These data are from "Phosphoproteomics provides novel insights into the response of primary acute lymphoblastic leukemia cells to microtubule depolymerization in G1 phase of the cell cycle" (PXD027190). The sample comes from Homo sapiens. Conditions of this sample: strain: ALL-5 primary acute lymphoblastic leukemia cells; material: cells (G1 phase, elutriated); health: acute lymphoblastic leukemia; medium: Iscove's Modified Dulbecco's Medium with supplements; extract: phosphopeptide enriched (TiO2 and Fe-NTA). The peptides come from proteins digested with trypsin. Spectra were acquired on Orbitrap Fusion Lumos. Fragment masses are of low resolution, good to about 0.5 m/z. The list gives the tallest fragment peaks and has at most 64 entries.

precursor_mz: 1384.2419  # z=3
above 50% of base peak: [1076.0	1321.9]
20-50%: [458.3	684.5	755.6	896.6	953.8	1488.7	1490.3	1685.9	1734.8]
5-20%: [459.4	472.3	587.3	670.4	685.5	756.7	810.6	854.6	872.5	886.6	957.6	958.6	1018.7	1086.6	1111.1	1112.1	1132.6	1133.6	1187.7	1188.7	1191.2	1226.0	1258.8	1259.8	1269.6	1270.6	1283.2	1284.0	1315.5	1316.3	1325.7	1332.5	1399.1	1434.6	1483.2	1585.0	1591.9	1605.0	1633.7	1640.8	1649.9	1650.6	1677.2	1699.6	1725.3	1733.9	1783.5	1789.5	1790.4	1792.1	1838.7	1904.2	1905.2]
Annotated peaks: y6 or b4 (684.5) | y7 (755.6) | b15^2 (953.8) | b2 (458.3) | y14 (1488.7) | y9 (957.6) | y8 (886.6) | y12 (1258.8) | y5 or b3 (587.3) | b9 (1269.6) | y4 (472.3) | b6 (872.5) | b20-H3PO4^2 or y33-H2O^3 (1226.0) | y11 (1187.7) | b8 (1132.6) | b21-H3PO4^2 (1283.2) | b18^2 (1111.1) | b9+i (1270.6) | y7+i (756.7) | y9+i (958.6) | b30-H3PO4^2 or y32-H3PO4^2 (1733.9) | y12+i (1259.8) | y11+i (1188.7) | y28^2 (1591.9) | y10 (1086.6) | b6-H2O (854.6) | b28-H3PO4^2 (1649.9) | b2+i (459.4) | b29-H2O^2 or y31-H2O^2 (1725.3) | b8+i (1133.6) | y24^2 or b21^2 (1332.5) | b19^2 (1191.2)
Putative peptide: [TMT6plex]-IDEPSTPYHSMMGDDEDAC[Carbamidomethyl]S[Phospho]DTEATEAMAPDILAR - 0.80 / [TMT6plex]-IDEPSTPYHS[Phospho]MMGDDEDAC[Carbamidomethyl]SDTEATEAMAPDILAR - 0.15
Protein match: Protein phosphatase inhibitor 2 (PPP1R2, P41236); Neutral mass: 4149.704 Da